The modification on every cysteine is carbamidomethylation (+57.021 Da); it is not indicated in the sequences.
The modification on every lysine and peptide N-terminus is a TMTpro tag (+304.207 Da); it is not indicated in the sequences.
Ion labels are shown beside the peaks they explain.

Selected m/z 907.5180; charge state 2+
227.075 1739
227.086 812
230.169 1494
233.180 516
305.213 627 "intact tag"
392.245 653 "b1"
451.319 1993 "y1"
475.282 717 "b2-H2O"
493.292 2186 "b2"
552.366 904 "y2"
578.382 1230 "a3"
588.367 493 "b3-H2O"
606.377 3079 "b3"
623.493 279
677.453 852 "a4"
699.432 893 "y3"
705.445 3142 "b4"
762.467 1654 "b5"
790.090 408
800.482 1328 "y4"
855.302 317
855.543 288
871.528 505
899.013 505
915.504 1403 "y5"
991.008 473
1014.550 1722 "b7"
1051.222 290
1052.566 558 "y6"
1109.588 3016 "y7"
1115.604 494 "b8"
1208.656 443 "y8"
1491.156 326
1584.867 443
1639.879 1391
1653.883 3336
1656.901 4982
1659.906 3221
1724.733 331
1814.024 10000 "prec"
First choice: STLVGHDTFTK
Probability correct: 99%
Lower-ranked matches: none in contention
Mods: only the fixed ones | Calculated mass: 1813.0231 Da | Explained intensity: 63% | Protein: Streptavidin (P22629)

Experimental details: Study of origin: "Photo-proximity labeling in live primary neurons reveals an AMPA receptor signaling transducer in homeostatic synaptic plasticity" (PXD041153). The analysed material came from Rattus norvegicus. Antibody-directed photo-proximity biotinylation in live neurons, streptavidin enrichment, digestion, TMT labelling and fractionation; nanoLC C18 120 min gradient on Orbitrap Exploris 480 with FAIMS (-50/-57/-64 V), positive DDA, HCD. Experimental condition: material: primary neurons. Proteins were subjected to digestion with trypsin. Instrument | Orbitrap Exploris 480. These are deconvoluted peaks, so an ion of higher charge, the precursor included, can appear at its 1+ m/z.